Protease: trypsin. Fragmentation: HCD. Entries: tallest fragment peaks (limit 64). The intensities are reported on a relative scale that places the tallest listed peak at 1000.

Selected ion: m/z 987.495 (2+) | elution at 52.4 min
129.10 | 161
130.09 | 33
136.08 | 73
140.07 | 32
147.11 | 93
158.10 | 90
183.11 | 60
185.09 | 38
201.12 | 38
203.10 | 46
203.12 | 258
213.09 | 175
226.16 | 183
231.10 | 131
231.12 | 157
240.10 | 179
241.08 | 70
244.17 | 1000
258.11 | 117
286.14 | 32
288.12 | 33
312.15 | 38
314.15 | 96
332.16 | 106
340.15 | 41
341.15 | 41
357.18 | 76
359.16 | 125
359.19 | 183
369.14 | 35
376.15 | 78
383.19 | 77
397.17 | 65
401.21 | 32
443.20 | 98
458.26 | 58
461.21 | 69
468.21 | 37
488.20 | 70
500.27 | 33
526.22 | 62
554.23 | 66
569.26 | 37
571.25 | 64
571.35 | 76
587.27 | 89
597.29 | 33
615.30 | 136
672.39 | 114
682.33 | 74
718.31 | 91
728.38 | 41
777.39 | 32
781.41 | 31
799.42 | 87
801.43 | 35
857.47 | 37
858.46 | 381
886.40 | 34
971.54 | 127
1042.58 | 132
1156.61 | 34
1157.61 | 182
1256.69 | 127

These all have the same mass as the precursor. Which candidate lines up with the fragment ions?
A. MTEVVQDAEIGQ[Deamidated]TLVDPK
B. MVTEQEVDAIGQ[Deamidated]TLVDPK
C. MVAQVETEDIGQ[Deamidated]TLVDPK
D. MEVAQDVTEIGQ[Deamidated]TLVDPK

B; MVTEQEVDAIGQ[Deamidated]TLVDPK. Counting the matched b and y ions gives 10 for A, 16 for B, 10 for C and 9 for D.

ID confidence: 99%
Matched peaks:
129.10	y1-H2O
130.09	y1-NH3
147.11	y1
183.11	int. VT-H2O
185.09	int. DP-CO
201.12	int. VT
203.10	int. TE-CO
203.12	a2
213.09	int. DP
226.16	y2-H2O
231.10	int. TE
231.12	b2
240.10	int. EQ-H2O
244.17	y2
258.11	int. EQ
286.14	int. VDA
288.12	int. GQ[Deamidated]T
312.15	int. VDP
314.15	b3-H2O
332.16	b3
341.15	int. TEQ-H2O
357.18	int. QEV
359.16	int. TEQ
359.19	y3
443.20	b4-H2O
458.26	y4
461.21	b4
488.20	int. TEQE
571.25	b5-H2O
571.35	y5
672.39	y6
718.31	b6
801.43	y7
858.46	y8
971.54	y9
1042.58	y10
1157.61	y11
1256.69	y12